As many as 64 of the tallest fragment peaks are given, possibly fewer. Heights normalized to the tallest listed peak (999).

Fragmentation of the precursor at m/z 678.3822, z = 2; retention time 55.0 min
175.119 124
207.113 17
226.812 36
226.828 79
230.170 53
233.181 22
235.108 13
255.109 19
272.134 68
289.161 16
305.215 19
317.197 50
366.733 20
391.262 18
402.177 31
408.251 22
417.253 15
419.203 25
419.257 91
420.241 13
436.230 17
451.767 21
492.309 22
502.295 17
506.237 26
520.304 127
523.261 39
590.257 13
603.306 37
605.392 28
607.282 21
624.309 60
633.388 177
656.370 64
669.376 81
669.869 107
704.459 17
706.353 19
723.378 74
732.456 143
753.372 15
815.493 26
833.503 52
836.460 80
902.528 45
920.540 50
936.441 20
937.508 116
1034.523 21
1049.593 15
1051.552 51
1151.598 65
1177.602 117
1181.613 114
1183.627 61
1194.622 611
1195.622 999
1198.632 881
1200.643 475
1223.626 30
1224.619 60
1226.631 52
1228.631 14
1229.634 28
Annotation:
y1	175.119
y2-NH3	272.134
y2	289.161
tag ion	305.215
a1	391.262
y3-NH3	419.203
b1	419.257
y3	436.230
a2	492.309
b2-H2O	502.295
y4-NH3	506.237
b2	520.304
y4	523.261
a3	605.392
y5-NH3	607.282
y5	624.309
b3	633.388
precursor-H2O²⁺	669.376
precursor-NH3²⁺	669.869
a4	704.459
y6-NH3	706.353
y6	723.378
b4	732.456
b5-H2O	815.493
b5	833.503
y7	836.460
b6-H2O	902.528
b6	920.540
y8	937.508
b7-H2O	1049.593
Assignment: [+304.2071]-NTIVTSFNR
ID confidence: 0.99
Theoretical neutral mass: 1354.7530 Da; Error: -2.3 ppm; Explained intensity: 29%; Backbone bonds with an ion: 8 of 8; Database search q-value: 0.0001; Source protein: Aconitate hydratase A (leuC, Q6MJJ3); Species: Bdellovibrio bacteriovorus; Order not fixed by the main ion series: none

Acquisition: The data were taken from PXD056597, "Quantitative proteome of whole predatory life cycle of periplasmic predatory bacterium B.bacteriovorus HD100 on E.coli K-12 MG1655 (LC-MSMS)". Source species: Bdellovibrio bacteriovorus HD100. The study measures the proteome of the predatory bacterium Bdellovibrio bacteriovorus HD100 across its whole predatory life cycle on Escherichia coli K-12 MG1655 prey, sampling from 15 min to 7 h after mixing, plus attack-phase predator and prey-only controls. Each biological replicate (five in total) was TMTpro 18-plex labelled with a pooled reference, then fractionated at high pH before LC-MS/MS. The sample: strain: HD100 and K-12 MG1655; material: cell pellet; genotype: wild type; medium: Ca/HEPES buffer. Digested with trypsin. Acquisition was done on Orbitrap Fusion Lumos.